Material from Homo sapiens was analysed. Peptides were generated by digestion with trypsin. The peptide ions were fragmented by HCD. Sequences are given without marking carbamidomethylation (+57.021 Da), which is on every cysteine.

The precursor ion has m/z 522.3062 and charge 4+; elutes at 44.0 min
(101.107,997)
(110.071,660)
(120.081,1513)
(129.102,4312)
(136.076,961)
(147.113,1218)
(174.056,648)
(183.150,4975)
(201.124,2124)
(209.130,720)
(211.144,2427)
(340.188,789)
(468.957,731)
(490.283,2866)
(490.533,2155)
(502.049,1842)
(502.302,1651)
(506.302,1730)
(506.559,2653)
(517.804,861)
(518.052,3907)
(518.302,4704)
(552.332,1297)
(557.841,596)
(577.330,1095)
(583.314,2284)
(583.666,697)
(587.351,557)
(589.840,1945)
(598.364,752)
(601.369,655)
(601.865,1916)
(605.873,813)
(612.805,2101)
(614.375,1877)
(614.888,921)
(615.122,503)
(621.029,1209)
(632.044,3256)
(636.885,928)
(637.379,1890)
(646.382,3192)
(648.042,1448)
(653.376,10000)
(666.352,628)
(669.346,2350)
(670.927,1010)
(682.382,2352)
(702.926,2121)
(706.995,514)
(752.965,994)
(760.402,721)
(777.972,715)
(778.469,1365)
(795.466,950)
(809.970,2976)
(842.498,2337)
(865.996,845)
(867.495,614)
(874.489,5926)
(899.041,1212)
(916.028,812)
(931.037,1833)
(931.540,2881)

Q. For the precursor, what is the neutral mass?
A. 2085.196 Da, from (m/z − 1.00728) × 4.

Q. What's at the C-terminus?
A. K, that is, lysine.

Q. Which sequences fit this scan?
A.
#1 KPIEDVLLSSVRRSVLM[Oxidation]K (almost certain, 99%)

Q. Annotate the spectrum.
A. a1 101.11, y1-H2O 129.10, y1 147.11, int. PI-CO 183.15, int. LS 201.12, b2-NH3 209.13, int. PI 211.14, int. PIE 340.19, y12+++ 468.96, y17++++ 490.28, y17++++ isotope 490.53, y4 506.30, prec-H2O++++ 517.80, prec-NH3++++ 518.05, prec-NH3++++ isotope 518.30, y10-CH4SO++ 557.84, b5 583.31, y10++ 589.84, b16+++ 598.36, y16+++ 621.03, y11-H2O++ 637.38, y11++ 646.38, y17+++ 653.38, y12-CH4SO++ 670.93, b6 682.38, y12++ 702.93, y14-CH4SO++ 777.97, b7 795.47, y14++ 809.97, y15-CH4SO++ 842.50, y15++ 874.49, y16-CH4SO++ 899.04, y16++ 931.04, y16++ isotope 931.54